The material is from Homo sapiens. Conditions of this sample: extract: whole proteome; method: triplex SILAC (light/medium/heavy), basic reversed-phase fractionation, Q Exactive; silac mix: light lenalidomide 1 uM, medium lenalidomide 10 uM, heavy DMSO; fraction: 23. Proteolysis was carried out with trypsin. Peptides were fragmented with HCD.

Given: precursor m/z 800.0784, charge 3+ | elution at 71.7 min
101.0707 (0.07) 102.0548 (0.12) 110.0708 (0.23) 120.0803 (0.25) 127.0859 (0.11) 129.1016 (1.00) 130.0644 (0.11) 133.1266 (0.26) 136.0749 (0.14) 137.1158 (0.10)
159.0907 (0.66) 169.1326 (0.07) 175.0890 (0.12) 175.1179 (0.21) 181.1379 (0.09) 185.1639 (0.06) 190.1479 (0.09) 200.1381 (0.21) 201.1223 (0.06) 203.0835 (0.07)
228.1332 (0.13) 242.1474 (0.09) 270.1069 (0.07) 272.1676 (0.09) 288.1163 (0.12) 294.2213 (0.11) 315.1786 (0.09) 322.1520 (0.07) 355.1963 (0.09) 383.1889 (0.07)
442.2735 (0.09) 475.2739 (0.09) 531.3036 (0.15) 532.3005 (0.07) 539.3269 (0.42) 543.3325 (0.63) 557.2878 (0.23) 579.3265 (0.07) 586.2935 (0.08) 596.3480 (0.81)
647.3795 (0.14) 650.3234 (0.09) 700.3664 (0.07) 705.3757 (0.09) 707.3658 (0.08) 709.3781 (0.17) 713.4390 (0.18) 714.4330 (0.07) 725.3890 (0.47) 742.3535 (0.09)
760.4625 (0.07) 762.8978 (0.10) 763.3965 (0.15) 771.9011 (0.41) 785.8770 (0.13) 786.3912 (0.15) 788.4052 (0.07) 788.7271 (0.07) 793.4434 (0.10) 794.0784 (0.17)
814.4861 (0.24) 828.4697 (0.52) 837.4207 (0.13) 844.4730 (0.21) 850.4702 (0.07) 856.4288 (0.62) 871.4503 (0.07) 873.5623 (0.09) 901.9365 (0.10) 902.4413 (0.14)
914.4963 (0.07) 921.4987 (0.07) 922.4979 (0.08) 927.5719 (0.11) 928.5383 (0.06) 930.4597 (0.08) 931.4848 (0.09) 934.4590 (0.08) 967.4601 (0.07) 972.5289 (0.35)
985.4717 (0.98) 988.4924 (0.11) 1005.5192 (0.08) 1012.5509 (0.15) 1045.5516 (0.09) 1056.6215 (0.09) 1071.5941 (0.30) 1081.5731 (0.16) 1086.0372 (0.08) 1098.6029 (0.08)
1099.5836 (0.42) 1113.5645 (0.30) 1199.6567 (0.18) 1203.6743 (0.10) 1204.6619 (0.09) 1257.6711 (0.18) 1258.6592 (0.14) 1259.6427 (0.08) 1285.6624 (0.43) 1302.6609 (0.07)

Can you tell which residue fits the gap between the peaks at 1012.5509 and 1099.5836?
The gap comes to 87.0327. The residue that fits is serine (S), residue mass 87.0320.

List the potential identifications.
  NLFRPSLPSSWKEMEGPPGLR | near certain

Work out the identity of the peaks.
{"175.12": "y1", "442.27": "y4", "539.33": "y5", "596.35": "y6", "725.39": "y7", "856.43": "y8", "985.47": "y9", "1113.56": "y10", "557.29": "y10++", "650.32": "y11++", "785.88": "y14++", "934.46": "y17++", "228.13": "b2", "531.30": "b4", "828.47": "b7", "1012.55": "b9", "1099.58": "b10", "1285.66": "b11", "771.90": "b13++", "837.42": "b14++", "901.94": "b15++", "930.46": "b16++", "579.33": "y6-NH3", "967.46": "y9-H2O", "1081.57": "b10-H2O", "762.90": "b13-H2O++", "763.40": "b13-NH3++", "200.14": "a2", "1071.59": "a10", "1257.67": "a11", "794.08": "precursor-H2O+++", "201.12": "internal-SL", "315.18": "internal-WK", "586.29": "internal-PSSWK", "102.05": "imm E", "120.08": "imm F", "159.09": "imm W", "902.44": "b15++ iso1"}

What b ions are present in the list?
b2, b4, b7, b9, b10, b11, b13, b14, b15 and b16.

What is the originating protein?
GDH/6PGL endoplasmic bifunctional protein (H6PD, O95479), residues 417 to 437.